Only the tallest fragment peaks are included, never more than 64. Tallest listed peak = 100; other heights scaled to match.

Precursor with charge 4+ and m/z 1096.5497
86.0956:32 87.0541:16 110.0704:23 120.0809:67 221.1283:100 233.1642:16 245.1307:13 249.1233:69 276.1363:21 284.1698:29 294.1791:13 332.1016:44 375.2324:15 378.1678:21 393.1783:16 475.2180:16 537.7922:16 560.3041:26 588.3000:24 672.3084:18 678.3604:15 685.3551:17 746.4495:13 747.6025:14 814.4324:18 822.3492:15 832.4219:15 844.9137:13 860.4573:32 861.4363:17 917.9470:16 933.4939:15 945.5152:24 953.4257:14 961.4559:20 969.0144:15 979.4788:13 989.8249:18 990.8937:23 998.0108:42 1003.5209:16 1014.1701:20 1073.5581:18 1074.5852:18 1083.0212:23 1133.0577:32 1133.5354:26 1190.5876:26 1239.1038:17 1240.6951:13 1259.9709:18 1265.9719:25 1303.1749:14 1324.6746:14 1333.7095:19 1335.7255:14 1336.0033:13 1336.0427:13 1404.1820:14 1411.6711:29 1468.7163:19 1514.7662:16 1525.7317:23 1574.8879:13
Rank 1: TFEPLPFLQFIN(deam)LGC(cam)NLLTELSFGTFQAWHGMQFLHK (less likely); or TFEPLPFLQFINLGC(cam)N(deam)LLTELSFGTFQAWHGMQFLHK (less likely); or TFEPLPFLQFINLGC(cam)NLLTELSFGTFQAWHGMQFLHK picked at isotope +1 (less likely); or TFEPLPFLQFINLGC(cam)NLLTELSFGTFQAWHGMQ(deam)FLHK (less likely)
Labelled peaks (top candidate):
86.0956 32 imm L/I
87.0541 16 imm N
110.0704 23 imm H
120.0809 67 imm F
221.1283 100 a2
233.1642 16 ?
245.1307 13 ?
249.1233 69 b2
276.1363 21 internal QF
284.1698 29 y2
294.1791 13 ?
332.1016 44 internal GC(cam)N
375.2324 15 ?
378.1678 21 b3
393.1783 16 internal SFGT
475.2180 16 b4
537.7922 16 ?
560.3041 26 a5
588.3000 24 b5
672.3084 18 ?
678.3604 15 ?
685.3551 17 b6
746.4495 13 ?
747.6025 14 ?
814.4324 18 ?
822.3492 15 ?
832.4219 15 b7
844.9137 13 ?
860.4573 32 y7
861.4363 17 ?
917.9470 16 y15(2+)
933.4939 15 ?
945.5152 24 b8
953.4257 14 ?
961.4559 20 y16(2+)
969.0144 15 ?
979.4788 13 ?
989.8249 18 ?
990.8937 23 ?
998.0108 42 ?
1003.5209 16 ?
1014.1701 20 ?
1073.5581 18 b9
1074.5852 18 ?
1083.0212 23 ?
1133.0577 32 y19(2+)
1133.5354 26 ?
1190.5876 26 ?
1239.1038 17 ?
1240.6951 13 ?
1259.9709 18 ?
1265.9719 25 y32(3+)
1303.1749 14 y22(2+)
1324.6746 14 ?
1333.7095 19 b11
1335.7255 14 ?
1336.0033 13 y34(3+)
1336.0427 13 ?
1404.1820 14 ?
1411.6711 29 y24(2+)
1468.7163 19 ?
1514.7662 16 ?
1525.7317 23 y26(2+)
1574.8879 13 ?

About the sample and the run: Proteolysis was carried out with trypsin. Tandem mass spectra were obtained by CID.